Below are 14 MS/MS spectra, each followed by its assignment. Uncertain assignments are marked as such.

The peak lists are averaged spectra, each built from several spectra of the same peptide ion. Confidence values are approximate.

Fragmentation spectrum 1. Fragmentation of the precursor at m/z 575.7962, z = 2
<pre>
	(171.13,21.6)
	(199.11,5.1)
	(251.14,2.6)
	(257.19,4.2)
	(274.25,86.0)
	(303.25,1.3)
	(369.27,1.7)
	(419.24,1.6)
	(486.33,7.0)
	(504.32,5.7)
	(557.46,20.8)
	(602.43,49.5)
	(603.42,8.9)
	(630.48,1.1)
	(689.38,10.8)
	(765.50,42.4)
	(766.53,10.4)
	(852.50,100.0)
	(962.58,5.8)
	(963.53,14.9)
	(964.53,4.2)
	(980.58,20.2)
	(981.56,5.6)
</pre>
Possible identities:
* GLQSYVNDVR (99%)
Modifications: none | Explained intensity: 89%
Peak labels: 171.13 [b2], 257.19 [y2-NH3], 274.25 [y2], 369.27 [b4-NH3], 486.33 [y4-NH3], 602.43 [y5], 603.42 [y5 isotope], 630.48 [b6-H2O], 765.50 [y6], 766.53 [y6 isotope], 852.50 [y7], 962.58 [y8-H2O], 963.53 [y8-NH3], 964.53 [y8-NH3 isotope], 980.58 [y8], 981.56 [y8 isotope]

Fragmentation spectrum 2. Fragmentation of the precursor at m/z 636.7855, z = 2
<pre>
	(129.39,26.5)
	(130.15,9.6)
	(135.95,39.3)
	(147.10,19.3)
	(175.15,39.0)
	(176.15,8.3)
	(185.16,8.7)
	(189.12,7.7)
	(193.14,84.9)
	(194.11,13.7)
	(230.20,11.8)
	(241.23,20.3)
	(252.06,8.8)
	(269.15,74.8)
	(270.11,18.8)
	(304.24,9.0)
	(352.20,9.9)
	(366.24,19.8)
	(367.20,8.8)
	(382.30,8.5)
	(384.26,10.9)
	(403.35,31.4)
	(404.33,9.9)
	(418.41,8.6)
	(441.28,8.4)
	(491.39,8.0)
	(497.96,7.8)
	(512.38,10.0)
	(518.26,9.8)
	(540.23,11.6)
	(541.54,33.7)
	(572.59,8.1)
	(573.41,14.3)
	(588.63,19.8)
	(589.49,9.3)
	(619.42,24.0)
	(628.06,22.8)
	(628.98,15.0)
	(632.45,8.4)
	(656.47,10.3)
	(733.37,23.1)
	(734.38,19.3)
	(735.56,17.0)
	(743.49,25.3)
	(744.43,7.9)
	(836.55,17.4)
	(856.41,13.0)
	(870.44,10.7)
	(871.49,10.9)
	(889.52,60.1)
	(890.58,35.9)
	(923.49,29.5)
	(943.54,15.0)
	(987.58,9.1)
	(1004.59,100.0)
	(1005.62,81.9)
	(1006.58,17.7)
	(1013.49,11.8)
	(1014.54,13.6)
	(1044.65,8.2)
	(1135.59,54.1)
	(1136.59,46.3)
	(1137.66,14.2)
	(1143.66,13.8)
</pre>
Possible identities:
* HMDGVTNDVER (99%)
Modifications: none | Explained intensity: 45%
Peak labels: 175.15 [y1], 241.23 [a2], 269.15 [b2], 304.24 [y2], 366.24 [b3-H2O], 384.26 [b3], 403.35 [y3], 404.33 [y3 isotope], 441.28 [b4], 518.26 [y4], 540.23 [b5], 628.06 [parent-H2O^2], 632.45 [y5], 733.37 [y6], 870.44 [b8], 871.49 [y8-H2O], 889.52 [y8], 890.58 [y8 isotope], 1004.59 [y9], 1135.59 [y10], 1136.59 [y10 isotope]

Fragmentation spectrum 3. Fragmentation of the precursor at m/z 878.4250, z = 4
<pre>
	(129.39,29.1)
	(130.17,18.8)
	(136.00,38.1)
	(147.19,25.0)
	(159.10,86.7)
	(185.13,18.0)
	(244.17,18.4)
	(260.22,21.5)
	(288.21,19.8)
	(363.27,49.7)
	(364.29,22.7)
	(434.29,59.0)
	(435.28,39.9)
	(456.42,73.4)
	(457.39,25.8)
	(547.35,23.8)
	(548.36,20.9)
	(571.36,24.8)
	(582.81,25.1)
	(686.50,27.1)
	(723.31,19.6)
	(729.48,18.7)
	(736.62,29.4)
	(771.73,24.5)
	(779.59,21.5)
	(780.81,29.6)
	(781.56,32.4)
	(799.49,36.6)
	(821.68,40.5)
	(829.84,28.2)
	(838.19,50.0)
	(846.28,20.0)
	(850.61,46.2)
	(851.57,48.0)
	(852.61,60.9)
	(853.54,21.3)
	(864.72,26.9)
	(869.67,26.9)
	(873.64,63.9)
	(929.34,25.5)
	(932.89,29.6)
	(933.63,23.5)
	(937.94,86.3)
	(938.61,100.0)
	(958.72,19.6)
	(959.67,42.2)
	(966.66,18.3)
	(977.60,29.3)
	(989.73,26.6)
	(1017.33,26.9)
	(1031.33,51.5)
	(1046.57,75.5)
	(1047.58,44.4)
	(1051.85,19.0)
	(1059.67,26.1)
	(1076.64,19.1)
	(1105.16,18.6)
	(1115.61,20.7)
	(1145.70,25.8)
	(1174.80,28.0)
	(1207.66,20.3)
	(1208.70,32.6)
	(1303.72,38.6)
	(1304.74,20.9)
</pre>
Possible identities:
* HGIC[Carbamidomethyl]VTAHTPLGGSTANAEWFGTVSC[Carbamidomethyl]LDDPVIK (99%)
Modifications: carbamidomethylation on C4 and carbamidomethylation on C26 | Explained intensity: 46%
Peak labels: 147.19 [y1], 159.10 [W immonium], 260.22 [y2], 456.42 [y4], 457.39 [y4 isotope], 571.36 [y5], 582.81 [b18^3], 686.50 [y6], 780.81 [b16^2], 799.49 [y7], 838.19 [b17^2], 851.57 [b25^3], 873.64 [b18^2], 937.94 [b19^2], 959.67 [y8], 977.60 [b9], 1031.33 [b20^2], 1046.57 [y9], 1047.58 [y9 isotope], 1051.85 [b30^3], 1145.70 [y10], 1174.80 [b23-H2O^2], 1303.72 [y12], 1304.74 [y12 isotope]

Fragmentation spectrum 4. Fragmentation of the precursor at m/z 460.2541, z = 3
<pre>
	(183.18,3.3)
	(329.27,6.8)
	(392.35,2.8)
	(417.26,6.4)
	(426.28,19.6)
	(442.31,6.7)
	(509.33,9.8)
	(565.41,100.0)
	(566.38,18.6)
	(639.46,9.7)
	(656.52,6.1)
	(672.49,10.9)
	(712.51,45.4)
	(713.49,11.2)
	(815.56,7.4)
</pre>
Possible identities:
* KPPSGSLFLYNR (60%)
Peak labels: 392.35 [b4-H2O], 565.41 [y4], 566.38 [y4 isotope], 639.46 [a7], 712.51 [y5], 713.49 [y5 isotope]

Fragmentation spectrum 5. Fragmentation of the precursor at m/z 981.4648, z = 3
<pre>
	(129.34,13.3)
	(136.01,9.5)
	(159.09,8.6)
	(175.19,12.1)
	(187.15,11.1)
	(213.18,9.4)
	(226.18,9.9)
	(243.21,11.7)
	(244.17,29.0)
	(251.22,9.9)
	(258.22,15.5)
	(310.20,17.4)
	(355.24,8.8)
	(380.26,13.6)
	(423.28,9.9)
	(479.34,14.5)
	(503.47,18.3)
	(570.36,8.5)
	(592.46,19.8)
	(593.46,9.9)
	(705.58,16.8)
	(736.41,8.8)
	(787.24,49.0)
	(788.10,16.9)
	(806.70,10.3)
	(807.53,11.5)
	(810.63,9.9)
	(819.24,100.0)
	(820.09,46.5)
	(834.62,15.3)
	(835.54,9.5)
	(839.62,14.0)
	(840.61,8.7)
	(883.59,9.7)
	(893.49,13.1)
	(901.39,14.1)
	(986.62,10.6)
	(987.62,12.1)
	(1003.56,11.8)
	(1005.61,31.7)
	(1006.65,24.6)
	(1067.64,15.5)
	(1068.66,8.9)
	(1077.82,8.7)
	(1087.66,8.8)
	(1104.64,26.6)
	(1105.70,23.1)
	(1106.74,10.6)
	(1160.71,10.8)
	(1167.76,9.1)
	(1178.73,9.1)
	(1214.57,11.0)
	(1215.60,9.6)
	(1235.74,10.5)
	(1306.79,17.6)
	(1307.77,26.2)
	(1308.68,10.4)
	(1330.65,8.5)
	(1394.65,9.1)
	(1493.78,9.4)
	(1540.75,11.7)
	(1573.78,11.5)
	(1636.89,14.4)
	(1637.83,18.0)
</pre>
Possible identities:
* IHEVLLENGVMAPPDLFSEDSM[Oxidation]EEPK (99%)
Modifications: oxidation on M22 | Explained intensity: 46%
Peak labels: 226.18 [y2-H2O], 244.17 [y2], 251.22 [b2], 355.24 [y3-H2O], 380.26 [b3], 479.34 [b4], 503.47 [b9^2], 592.46 [b5], 593.46 [b5 isotope], 705.58 [b6], 736.41 [y6], 819.24 [y14^2], 834.62 [b7], 835.54 [b7 isotope], 987.62 [b9-H2O], 1005.61 [b9], 1006.65 [b9 isotope], 1067.64 [y9], 1068.66 [y9 isotope], 1087.66 [b10-NH3], 1214.57 [y10], 1215.60 [y10 isotope], 1235.74 [b11], 1306.79 [b12], 1636.89 [y14], 1637.83 [y14 isotope]

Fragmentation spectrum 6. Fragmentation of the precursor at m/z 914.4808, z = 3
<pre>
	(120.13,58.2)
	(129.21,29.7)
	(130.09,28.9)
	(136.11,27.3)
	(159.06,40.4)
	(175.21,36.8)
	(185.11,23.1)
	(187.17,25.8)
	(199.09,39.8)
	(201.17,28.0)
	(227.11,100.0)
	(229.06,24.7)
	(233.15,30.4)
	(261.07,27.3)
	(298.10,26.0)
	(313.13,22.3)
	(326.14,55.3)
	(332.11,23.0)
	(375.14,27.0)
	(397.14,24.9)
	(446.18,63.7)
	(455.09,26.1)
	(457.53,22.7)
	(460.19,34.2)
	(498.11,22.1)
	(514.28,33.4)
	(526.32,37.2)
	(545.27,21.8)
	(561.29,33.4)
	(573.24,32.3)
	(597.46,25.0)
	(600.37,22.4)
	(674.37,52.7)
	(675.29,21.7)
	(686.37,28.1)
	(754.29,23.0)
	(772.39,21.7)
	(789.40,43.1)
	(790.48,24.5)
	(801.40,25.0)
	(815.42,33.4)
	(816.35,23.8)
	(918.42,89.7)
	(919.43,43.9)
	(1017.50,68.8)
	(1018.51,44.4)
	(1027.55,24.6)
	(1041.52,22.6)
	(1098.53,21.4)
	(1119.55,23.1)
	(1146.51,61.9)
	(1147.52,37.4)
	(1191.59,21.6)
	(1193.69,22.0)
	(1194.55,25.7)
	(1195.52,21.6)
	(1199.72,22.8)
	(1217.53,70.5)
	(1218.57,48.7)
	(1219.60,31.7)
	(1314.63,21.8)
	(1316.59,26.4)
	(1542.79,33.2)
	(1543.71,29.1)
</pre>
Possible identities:
* IAQM[Oxidation]IIEVIATPEVAEVEDLDATVR (99%)
Modifications: oxidation on M4 | Explained intensity: 54%
Peak labels: 175.21 [y1], 185.11 [b2], 313.13 [b3], 375.14 [y3], 446.18 [y4], 460.19 [b4], 545.27 [a5], 561.29 [y5], 573.24 [b5], 600.37 [b11^2 or y11-H2O^2], 674.37 [y6], 675.29 [y6 isotope], 686.37 [b6], 772.39 [y7-NH3 or y14^2], 789.40 [y7], 790.48 [y7 isotope], 815.42 [b7], 918.42 [y8], 919.43 [y8 isotope], 1017.50 [y9], 1018.51 [y9 isotope], 1027.55 [b9], 1098.53 [b10], 1146.51 [y10], 1147.52 [y10 isotope], 1199.72 [b11], 1217.53 [y11], 1218.57 [y11 isotope], 1314.63 [y24^2], 1316.59 [y12], 1542.79 [y14], 1543.71 [y14 isotope]

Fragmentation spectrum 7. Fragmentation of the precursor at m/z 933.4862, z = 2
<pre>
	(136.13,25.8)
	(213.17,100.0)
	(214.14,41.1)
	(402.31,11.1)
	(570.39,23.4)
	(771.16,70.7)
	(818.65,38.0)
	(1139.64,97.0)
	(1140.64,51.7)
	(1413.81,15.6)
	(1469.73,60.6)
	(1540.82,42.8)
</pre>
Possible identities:
* IVLAGDSAGGNMAHNVAIR (60%)
Peak labels: 213.17 [b2], 570.39 [y11^2], 771.16 [y16^2], 818.65 [y17-H2O^2], 1139.64 [y11], 1140.64 [y11 isotope], 1469.73 [y15], 1540.82 [y16]

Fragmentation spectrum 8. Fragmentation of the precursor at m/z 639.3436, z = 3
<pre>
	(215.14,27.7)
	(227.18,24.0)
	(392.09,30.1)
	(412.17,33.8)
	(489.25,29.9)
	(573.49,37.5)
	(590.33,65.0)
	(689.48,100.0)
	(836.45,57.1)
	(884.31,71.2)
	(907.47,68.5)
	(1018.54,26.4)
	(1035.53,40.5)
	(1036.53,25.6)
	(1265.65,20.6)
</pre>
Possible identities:
* FDYILTQQAFVTVDKK (90%)
Modifications: none | Explained intensity: 68%
Peak labels: 489.25 [y4], 573.49 [y10-H2O^2], 590.33 [y5], 689.48 [y6 or y12^2], 836.45 [y7], 907.47 [y8], 1018.54 [y9-NH3], 1035.53 [y9], 1036.53 [y9 isotope]

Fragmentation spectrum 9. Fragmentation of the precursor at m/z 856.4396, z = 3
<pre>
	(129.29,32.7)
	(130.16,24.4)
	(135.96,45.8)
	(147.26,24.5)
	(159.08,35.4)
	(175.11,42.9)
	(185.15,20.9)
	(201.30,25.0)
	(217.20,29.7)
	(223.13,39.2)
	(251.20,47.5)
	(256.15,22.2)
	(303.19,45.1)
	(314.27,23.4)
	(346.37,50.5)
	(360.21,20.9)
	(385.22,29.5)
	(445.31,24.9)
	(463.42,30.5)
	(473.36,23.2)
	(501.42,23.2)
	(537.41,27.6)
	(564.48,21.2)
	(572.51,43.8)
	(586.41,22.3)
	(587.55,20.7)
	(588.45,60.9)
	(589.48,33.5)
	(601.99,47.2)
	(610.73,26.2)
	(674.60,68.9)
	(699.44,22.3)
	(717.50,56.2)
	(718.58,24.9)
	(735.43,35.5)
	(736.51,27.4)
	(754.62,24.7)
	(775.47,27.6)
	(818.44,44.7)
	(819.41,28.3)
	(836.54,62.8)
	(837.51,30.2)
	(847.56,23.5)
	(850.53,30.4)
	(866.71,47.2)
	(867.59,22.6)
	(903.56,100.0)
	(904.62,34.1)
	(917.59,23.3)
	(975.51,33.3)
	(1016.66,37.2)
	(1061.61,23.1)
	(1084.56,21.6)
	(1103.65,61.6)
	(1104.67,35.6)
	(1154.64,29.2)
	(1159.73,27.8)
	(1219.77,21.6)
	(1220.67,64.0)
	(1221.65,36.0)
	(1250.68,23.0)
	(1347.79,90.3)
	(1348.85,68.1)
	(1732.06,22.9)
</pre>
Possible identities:
* HILHAYTPGTEPFSLWEGLDRK (99%)
Modifications: none | Explained intensity: 60%
Peak labels: 147.26 [y1], 159.08 [W immonium], 223.13 [a2], 251.20 [b2], 303.19 [y2], 473.36 [a4], 501.42 [b4], 572.51 [b5], 588.45 [y5], 601.99 [b11-H2O^2], 610.73 [b11^2], 674.60 [y11^2], 699.44 [y6-H2O], 717.50 [y6], 718.58 [y6 isotope], 735.43 [b6], 836.54 [b7], 837.51 [b7 isotope], 850.53 [parent-H2O^3], 866.71 [y15^2], 903.56 [y7], 904.62 [y7 isotope], 1016.66 [y8], 1103.65 [y9], 1104.67 [y9 isotope], 1220.67 [b11], 1221.65 [b11 isotope], 1250.68 [y10], 1347.79 [y11], 1348.85 [y11 isotope], 1732.06 [y15]

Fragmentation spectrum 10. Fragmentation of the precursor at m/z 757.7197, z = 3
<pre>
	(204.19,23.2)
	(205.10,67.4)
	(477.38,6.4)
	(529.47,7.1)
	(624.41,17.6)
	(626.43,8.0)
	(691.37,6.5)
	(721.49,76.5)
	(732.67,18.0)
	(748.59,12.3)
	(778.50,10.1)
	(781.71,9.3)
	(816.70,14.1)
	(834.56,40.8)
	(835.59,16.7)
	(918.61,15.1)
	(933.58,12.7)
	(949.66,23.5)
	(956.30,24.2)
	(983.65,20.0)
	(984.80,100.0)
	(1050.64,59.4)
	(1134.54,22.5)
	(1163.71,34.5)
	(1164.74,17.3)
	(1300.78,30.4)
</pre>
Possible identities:
* FGVGFNSVYHLTDLPSFVSGK (99%)
Modifications: none | Explained intensity: 84%
Peak labels: 204.19 [y2], 205.10 [b2], 477.38 [b9-H2O^2], 624.41 [y6], 691.37 [b7-H2O], 721.49 [y7], 732.67 [y13^2], 781.71 [y14^2], 816.70 [y15-H2O^2], 834.56 [y8], 835.59 [y8 isotope], 949.66 [y9], 956.30 [y17^2], 984.80 [y18^2], 1050.64 [y10], 1163.71 [y11], 1164.74 [y11 isotope], 1300.78 [y12]

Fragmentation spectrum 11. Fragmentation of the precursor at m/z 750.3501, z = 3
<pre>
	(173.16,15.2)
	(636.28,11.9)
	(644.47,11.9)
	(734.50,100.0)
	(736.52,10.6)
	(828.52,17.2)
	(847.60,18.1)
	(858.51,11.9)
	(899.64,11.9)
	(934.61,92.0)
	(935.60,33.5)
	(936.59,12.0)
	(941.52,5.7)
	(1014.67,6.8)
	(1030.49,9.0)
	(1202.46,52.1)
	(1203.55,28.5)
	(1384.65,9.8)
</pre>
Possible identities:
* GGFHSGEENDDGISLPLDYVK (90%)
Modifications: none | Explained intensity: 75%
Peak labels: 734.50 [y6], 847.60 [y7], 934.61 [y8], 935.60 [y8 isotope], 1030.49 [b10], 1202.46 [b12], 1203.55 [b12 isotope], 1384.65 [b14-H2O]

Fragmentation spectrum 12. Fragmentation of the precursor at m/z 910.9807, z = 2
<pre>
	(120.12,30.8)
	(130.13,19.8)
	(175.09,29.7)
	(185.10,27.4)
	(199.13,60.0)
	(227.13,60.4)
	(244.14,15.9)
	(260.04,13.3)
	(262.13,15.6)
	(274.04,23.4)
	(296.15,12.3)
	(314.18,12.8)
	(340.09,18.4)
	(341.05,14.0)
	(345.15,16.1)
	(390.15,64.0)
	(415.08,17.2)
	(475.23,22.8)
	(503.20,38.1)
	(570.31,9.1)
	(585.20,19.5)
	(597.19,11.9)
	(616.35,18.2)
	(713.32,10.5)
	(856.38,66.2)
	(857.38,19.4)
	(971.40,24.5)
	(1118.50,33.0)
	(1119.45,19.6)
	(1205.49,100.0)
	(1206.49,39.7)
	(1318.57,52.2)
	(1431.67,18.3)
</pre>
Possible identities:
* ILYLLSFDGQNEPVGR (99%)
Modifications: none | Explained intensity: 74%
Peak labels: 120.12 [F immonium], 175.09 [y1], 199.13 [a2], 227.13 [b2], 314.18 [y3-NH3], 390.15 [b3], 475.23 [a4], 503.20 [b4], 616.35 [b5], 856.38 [y8], 857.38 [y8 isotope], 971.40 [y9], 1118.50 [y10], 1119.45 [y10 isotope], 1205.49 [y11], 1206.49 [y11 isotope], 1318.57 [y12], 1431.67 [y13]

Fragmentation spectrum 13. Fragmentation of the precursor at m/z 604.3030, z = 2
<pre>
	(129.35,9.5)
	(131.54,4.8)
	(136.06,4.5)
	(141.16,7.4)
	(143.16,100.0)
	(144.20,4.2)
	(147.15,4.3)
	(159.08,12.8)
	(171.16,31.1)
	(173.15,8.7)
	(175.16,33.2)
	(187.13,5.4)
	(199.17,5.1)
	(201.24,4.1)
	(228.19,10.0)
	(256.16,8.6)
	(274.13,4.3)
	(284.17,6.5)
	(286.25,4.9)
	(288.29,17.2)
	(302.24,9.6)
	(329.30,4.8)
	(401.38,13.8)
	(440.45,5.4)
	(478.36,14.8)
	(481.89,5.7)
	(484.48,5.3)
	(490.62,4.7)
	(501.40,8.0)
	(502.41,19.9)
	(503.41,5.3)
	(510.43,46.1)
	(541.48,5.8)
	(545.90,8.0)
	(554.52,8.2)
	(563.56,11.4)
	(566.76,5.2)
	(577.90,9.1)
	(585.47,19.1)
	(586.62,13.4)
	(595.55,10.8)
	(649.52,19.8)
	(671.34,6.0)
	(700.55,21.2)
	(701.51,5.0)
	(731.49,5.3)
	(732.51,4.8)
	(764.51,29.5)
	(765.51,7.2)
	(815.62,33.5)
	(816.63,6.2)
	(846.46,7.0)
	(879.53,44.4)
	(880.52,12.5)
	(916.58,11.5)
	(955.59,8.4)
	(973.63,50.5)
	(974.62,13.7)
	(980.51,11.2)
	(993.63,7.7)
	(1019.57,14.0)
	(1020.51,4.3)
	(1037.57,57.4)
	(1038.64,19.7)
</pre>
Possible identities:
* GLGTDDM[Oxidation]TLIR (99%)
Modifications: oxidation on M7 | Explained intensity: 56%
Peak labels: 143.16 [a2], 171.16 [b2], 175.16 [y1], 228.19 [b3], 288.29 [y2], 329.30 [b4], 401.38 [y3], 440.45 [y7^2], 484.48 [y4-H2O], 502.41 [y4], 503.41 [y4 isotope], 510.43 [y9-H2O^2], 595.55 [parent-H2O^2], 649.52 [y5], 764.51 [y6], 765.51 [y6 isotope], 879.53 [y7], 880.52 [y7 isotope], 980.51 [y8], 1019.57 [y9-H2O], 1037.57 [y9], 1038.64 [y9 isotope]

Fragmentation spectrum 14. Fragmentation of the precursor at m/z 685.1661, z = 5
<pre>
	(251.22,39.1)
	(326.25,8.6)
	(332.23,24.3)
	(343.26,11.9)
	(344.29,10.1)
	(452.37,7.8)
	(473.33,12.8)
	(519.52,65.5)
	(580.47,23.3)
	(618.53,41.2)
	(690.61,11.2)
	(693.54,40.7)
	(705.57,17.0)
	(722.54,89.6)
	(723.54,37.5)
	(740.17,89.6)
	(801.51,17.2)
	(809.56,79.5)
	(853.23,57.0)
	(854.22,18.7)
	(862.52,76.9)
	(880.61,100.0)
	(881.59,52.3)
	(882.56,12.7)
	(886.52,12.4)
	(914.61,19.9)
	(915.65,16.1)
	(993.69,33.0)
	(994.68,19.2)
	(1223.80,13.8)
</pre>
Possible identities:
* HLVAAGHDVHVVTAAPEFVFTTEIASPSLHIR (90%)
Modifications: none | Explained intensity: 69%
Peak labels: 251.22 [b2], 332.23 [b3-H2O], 519.52 [b10^2], 705.57 [y6-NH3], 722.54 [y6], 723.54 [y6 isotope], 740.17 [b15^2], 801.51 [b8], 809.56 [y7], 853.23 [b17^2], 880.61 [y8], 881.59 [y8 isotope], 993.69 [y9], 994.68 [y9 isotope], 1223.80 [y11]

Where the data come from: Origin (species): Zea mays. MS/MS fragmentation: HCD. Low-resolution MS/MS; allow 0.5 m/z on fragment masses.